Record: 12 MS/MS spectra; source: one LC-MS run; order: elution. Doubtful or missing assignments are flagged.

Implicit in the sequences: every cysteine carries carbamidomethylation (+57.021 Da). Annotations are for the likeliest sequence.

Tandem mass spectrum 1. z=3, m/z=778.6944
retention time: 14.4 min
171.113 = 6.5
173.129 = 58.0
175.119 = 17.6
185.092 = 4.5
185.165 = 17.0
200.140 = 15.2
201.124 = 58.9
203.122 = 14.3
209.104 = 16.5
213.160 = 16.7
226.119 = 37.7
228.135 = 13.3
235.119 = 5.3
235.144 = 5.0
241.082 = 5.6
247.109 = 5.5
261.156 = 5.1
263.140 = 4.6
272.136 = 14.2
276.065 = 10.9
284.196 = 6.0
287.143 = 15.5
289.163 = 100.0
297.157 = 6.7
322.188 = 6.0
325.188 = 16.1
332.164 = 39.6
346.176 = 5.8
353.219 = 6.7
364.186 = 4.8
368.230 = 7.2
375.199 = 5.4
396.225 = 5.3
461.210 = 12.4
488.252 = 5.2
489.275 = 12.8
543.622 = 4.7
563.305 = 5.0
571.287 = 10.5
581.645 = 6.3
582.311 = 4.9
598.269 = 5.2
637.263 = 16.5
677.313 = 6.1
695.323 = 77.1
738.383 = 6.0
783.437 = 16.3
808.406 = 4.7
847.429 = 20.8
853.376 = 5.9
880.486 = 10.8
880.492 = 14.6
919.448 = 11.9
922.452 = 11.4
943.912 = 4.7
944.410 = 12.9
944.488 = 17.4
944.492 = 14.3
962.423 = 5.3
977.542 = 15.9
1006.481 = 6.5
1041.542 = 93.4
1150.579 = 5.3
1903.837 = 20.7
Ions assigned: 201.12 is b2, 173.13 is a2, 332.16 is b3, 1903.84 is y17, 944.41 is y8-H2O, 853.38 is y15++, 375.20 is y3, 962.42 is y8, 261.16 is y2, 943.91 is y17-NH3++
Top hit: SIMVPTSSNNNNLNDDDKNNK
Confidence: 0.90

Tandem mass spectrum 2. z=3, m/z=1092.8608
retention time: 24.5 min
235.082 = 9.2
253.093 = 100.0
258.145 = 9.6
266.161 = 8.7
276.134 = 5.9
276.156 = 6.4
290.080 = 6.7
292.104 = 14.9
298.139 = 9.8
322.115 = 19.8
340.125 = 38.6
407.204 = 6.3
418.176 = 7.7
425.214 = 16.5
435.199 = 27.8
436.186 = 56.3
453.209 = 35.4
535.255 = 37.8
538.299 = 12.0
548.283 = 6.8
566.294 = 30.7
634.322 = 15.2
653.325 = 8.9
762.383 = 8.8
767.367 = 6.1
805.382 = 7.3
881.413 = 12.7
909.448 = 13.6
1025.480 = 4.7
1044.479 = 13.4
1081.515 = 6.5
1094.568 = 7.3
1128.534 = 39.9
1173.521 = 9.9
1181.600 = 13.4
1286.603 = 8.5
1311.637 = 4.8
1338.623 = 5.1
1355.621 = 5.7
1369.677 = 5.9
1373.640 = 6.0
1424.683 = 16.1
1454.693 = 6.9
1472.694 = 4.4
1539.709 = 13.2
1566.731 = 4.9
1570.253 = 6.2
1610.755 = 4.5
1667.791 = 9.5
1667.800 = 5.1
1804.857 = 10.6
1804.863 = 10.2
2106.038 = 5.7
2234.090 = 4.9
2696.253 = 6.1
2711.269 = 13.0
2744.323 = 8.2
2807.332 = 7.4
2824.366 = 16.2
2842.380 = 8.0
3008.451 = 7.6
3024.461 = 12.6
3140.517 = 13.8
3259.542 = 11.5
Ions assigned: 253.09 is b2, 436.19 is y3, 340.13 is b3, 535.26 is y4, 453.21 is b4, 566.29 is b5, 435.20 is b4-H2O, 322.12 is b3-H2O, 425.21 is a4, 2824.37 is y24, 1424.68 is y12, 634.32 is y5, 909.45 is y7, 1044.48 is b9, 1181.60 is y10, 1539.71 is y13, 2711.27 is y23, 881.41 is b8, 3024.46 is y26, 538.30 is a5, 1804.86 is y15, 1173.52 is b10, 258.15 is y2-H2O, 235.08 is b2-H2O, 653.33 is b6, 762.38 is y6, 266.16 is internal HK, 1286.60 is b11, 418.18 is y3-H2O, 2807.33 is y24-NH3, 805.38 is b14++, 1094.57 is y9, 1454.69 is b13-H2O, 548.28 is b5-H2O, 290.08 is internal CE, 276.16 is y2, 1570.25 is y27++, 767.37 is b7, 1373.64 is b12, 276.13 is internal FQ, 1355.62 is b12-H2O, 1667.80 is y14, 1472.69 is b13
Top hit: HDSILSNNYELSVHKDNESGKFQVVCEK
Confidence: 0.99

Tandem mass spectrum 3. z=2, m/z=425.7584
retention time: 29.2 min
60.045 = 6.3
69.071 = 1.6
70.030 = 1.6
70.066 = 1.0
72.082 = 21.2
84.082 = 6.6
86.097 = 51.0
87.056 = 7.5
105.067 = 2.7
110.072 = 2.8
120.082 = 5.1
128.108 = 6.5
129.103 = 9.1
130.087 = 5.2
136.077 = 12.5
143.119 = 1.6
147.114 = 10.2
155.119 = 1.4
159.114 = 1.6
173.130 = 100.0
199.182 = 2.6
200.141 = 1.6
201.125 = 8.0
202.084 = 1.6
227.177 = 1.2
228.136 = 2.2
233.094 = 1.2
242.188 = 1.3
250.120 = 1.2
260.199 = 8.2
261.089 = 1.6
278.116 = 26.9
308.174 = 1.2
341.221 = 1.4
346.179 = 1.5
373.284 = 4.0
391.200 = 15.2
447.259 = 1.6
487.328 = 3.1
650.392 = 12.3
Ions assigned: 173.13 is a2, 86.10 is immonium L/I, 278.12 is internal YN, 391.20 is internal IYN, 136.08 is immonium Y, 650.39 is y5, 147.11 is y1, 129.10 is y1-H2O, 260.20 is y2, 201.13 is b2, 87.06 is immonium N, 84.08 is immonium K-NH3, 60.05 is a1, 130.09 is y1-NH3, 373.28 is y3, 487.33 is y4, 199.18 is internal LL-CO, 228.14 is internal NL, 200.14 is internal NL-CO, 346.18 is b3-H2O, 341.22 is internal NLL, 242.19 is y2-H2O, 250.12 is internal YN-CO, 227.18 is internal LL
Top hit: SIYNLLK
Confidence: 0.85

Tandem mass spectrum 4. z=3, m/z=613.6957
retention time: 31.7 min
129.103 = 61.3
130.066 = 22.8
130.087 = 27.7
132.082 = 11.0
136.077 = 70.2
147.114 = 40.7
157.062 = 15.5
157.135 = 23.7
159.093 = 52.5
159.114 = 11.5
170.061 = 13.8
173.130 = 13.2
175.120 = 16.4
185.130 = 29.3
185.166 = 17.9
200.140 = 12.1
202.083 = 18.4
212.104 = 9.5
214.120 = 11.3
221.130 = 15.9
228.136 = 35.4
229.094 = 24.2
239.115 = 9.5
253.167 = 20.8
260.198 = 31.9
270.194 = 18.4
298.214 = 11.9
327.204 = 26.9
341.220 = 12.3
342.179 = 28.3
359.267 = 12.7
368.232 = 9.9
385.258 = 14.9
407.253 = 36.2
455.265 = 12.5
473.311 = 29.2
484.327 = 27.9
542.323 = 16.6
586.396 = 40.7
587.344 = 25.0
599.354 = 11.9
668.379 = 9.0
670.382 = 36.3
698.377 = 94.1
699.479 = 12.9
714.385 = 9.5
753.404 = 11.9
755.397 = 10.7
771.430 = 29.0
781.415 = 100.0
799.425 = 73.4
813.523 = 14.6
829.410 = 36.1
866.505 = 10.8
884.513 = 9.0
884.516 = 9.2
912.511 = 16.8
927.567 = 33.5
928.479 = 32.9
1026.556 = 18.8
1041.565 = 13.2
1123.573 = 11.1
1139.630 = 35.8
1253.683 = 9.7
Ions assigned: 781.42 is b6-H2O, 698.38 is b5, 799.43 is b6, 136.08 is immonium Y, 129.10 is y1-H2O, 147.11 is y1, 586.40 is y5, 670.38 is a5, 407.25 is b3, 228.14 is internal IN, 927.57 is y8, 260.20 is y2, 473.31 is y4, 771.43 is a6, 342.18 is internal INN, 130.09 is y1-NH3, 327.20 is internal INV, 229.09 is internal NN, 253.17 is b2-NH3, 1026.56 is b8, 270.19 is b2, 912.51 is b7, 813.52 is y7, 699.48 is y6, 359.27 is y3, 455.27 is internal INNI, 341.22 is internal NII, 200.14 is internal IN-CO, 214.12 is internal NV, 1123.57 is b9-NH3, 1253.68 is b10, 884.52 is a7
Top hit: LRHYQTINNIINVLK
Confidence: 0.90

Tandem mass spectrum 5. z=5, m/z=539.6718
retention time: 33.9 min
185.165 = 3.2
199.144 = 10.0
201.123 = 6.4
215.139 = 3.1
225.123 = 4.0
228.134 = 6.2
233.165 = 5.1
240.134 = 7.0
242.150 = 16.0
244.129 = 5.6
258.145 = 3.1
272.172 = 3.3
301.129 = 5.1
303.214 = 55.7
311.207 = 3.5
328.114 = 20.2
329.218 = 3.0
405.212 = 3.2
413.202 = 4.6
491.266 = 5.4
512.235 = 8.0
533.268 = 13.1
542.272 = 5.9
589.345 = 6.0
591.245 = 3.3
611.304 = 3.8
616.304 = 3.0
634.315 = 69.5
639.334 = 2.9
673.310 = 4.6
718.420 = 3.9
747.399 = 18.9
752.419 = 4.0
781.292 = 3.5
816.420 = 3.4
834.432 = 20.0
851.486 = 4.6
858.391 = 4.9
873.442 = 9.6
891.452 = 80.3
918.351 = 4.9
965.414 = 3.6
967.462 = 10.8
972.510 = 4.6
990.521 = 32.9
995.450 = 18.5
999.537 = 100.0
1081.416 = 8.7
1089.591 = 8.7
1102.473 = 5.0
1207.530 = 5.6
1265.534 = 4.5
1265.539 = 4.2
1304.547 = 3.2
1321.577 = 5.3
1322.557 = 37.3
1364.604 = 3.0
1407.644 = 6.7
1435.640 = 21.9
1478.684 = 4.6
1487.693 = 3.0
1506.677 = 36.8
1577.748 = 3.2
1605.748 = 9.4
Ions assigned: -
Top hit: no confident match

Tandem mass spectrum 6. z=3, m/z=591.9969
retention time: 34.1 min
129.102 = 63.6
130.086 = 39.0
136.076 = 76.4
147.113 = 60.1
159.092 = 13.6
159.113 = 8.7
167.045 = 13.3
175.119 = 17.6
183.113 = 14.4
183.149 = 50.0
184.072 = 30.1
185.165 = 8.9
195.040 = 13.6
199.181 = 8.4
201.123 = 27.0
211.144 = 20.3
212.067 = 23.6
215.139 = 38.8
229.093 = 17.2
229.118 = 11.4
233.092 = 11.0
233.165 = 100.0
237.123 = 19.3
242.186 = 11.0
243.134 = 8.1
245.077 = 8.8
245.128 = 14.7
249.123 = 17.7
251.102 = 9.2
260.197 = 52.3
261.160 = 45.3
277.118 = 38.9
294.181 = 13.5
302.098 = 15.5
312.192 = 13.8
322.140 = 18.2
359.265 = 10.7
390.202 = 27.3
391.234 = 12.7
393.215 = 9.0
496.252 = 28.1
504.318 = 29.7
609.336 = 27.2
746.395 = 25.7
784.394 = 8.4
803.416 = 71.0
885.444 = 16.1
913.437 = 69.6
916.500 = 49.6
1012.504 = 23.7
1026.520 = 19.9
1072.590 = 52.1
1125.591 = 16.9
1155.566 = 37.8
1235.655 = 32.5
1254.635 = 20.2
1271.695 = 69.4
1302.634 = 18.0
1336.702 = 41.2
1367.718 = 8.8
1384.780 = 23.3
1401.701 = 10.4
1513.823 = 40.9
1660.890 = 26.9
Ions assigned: 233.17 is a2, 1271.70 is y11, 129.10 is y1-H2O, 147.11 is y1, 260.20 is y2, 261.16 is b2, 1513.82 is y13, 130.09 is y1-NH3, 390.20 is b3, 1660.89 is y14, 1384.78 is y12, 242.19 is y2-H2O, 359.27 is y3
Top hit: IFEIPSRVETNEVLK
Confidence: 0.95
Probably mixed in: NNPITYGVIGHIYTGR/3 at m/z 592.31, with 175.12 is y1, 229.09 is b2, 496.25 is y4, 609.34 is y5, 746.40 is y6, 803.42 is y7, 916.50 is y8, 1072.59 is y10, 1235.66 is y11, 1336.70 is y12

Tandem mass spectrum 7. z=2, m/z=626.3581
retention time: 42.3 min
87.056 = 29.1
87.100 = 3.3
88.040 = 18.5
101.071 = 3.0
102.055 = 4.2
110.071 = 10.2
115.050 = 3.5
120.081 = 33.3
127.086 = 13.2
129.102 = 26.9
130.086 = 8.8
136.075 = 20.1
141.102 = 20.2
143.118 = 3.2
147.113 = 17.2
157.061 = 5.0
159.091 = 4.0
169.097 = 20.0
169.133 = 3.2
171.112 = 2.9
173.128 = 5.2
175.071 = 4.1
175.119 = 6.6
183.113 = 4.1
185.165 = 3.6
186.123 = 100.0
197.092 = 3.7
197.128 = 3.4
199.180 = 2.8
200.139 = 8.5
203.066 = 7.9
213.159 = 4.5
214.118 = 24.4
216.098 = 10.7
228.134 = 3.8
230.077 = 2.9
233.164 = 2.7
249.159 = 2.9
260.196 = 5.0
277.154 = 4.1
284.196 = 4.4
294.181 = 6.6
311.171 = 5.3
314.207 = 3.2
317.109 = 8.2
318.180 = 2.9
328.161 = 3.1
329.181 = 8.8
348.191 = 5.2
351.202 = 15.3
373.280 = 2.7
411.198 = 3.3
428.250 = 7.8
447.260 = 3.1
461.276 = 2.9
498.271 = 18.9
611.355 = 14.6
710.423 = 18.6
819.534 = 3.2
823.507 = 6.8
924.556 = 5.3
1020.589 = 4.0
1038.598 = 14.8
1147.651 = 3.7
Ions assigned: -
Top hit: no peptide assigned

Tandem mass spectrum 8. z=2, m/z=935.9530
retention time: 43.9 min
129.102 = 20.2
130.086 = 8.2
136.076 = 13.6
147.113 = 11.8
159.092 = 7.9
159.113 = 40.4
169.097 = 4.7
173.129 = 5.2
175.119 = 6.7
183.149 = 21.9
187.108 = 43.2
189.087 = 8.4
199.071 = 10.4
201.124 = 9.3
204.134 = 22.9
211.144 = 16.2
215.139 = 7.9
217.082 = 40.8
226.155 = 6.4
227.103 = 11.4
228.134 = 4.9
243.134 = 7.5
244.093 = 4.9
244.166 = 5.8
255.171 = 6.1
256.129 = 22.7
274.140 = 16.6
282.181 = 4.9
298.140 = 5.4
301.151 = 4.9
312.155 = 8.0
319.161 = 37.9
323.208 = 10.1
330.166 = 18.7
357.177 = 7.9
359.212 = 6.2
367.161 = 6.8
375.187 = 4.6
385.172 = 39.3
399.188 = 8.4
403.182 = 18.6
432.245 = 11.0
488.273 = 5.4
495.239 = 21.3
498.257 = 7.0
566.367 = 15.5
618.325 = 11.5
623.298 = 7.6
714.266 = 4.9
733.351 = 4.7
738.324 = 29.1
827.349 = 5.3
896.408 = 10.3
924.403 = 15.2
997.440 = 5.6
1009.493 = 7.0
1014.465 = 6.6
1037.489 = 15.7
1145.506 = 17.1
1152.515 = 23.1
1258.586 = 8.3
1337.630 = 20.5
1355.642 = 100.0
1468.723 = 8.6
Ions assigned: -
Top hit: no confident match

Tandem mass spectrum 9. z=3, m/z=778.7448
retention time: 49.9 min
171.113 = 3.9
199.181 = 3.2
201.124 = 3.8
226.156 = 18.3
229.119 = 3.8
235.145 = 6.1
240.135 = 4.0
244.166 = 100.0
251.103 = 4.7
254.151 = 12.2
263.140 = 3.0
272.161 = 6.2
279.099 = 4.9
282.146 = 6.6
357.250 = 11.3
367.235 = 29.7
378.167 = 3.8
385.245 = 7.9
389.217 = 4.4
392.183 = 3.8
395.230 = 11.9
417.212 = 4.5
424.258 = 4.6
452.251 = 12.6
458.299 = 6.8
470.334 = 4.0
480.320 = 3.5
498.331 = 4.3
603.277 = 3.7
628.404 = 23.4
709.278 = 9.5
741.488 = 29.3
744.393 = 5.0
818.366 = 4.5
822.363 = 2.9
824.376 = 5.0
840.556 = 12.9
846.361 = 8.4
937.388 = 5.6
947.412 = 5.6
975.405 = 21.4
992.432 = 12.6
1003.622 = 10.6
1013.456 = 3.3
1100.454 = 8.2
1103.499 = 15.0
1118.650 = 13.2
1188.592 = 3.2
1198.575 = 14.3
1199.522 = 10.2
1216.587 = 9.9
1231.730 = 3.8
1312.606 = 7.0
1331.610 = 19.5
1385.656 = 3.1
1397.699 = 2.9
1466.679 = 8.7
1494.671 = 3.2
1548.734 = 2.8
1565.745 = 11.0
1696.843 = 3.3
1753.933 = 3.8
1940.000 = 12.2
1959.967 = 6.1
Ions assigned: -
Top hit: no peptide assigned

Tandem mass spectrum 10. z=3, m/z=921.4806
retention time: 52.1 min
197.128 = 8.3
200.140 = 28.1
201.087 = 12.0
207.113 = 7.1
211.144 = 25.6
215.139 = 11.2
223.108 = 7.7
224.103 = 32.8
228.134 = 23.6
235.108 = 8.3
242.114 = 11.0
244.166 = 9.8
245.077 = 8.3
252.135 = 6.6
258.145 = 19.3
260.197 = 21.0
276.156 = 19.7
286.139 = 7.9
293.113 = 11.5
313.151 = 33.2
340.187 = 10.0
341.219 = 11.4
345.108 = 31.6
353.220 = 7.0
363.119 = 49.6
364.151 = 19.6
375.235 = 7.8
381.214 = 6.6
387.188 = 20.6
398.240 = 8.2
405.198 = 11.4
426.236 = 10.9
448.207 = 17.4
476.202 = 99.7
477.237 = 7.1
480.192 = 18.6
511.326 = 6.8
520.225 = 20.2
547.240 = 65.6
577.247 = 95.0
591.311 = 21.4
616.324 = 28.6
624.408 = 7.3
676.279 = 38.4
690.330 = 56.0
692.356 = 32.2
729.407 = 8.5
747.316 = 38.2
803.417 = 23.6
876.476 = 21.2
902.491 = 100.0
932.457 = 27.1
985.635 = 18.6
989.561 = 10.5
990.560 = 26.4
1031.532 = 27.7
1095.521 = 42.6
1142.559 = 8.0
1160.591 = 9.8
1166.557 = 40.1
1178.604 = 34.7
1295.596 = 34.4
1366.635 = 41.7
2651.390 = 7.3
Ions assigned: 902.49 is y8, 1178.60 is y10, 692.36 is y6, 200.14 is a2, 1031.53 is y9, 228.13 is b2, 591.31 is y5, 341.22 is b3, 340.19 is internal EPL, 1160.59 is y10-H2O, 398.24 is b4, 375.24 is y3, 624.41 is b6, 511.33 is b5, 381.21 is b4-NH3
Top hit: NLIGLLIENNFDEVFEPLTSESLR
Confidence: 0.90

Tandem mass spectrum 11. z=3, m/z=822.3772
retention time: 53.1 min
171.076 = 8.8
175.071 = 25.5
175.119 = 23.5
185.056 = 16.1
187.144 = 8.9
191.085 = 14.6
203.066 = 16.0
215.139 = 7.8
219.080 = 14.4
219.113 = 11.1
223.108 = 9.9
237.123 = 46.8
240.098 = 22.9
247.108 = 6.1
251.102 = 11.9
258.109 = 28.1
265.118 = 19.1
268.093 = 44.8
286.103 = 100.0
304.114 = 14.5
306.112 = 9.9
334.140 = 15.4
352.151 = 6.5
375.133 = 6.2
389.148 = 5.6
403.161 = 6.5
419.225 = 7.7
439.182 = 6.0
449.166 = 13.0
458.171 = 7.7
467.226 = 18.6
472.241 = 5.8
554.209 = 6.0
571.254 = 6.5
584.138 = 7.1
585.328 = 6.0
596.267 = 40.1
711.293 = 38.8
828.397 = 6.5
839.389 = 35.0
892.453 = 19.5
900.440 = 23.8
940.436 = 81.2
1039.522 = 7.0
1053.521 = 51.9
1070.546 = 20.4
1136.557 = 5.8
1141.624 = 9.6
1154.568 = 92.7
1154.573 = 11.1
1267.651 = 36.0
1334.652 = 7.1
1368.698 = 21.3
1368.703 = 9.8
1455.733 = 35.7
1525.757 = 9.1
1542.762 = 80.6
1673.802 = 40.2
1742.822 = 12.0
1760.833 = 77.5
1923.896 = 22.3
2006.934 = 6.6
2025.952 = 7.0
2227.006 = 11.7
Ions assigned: -
Top hit: none found

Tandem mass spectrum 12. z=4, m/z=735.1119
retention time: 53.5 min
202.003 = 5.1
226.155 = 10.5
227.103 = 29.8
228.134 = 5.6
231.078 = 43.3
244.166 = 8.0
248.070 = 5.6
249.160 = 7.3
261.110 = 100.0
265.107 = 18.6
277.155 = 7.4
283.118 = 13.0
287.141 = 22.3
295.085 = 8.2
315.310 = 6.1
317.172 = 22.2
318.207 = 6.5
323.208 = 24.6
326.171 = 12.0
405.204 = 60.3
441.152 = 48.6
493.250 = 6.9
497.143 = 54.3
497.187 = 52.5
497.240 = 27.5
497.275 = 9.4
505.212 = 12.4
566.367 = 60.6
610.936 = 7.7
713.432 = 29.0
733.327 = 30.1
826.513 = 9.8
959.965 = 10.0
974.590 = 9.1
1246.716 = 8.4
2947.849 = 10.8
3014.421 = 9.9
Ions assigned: -
Top hit: unidentified

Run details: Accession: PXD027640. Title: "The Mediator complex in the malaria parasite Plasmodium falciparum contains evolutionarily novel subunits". This sample is of Plasmodium falciparum 3D7 origin. Co-immunoprecipitation of HA-tagged PfMed31 from P. falciparum 3D7 parasites; bound proteins analysed by LC-MS/MS on a Q Exactive. Sample conditions: strain: 3D7; genotype: PfMed31 HA-tagged; treatment: bait: PfMed31-HA. Digestion enzyme: trypsin. Run on Q Exactive.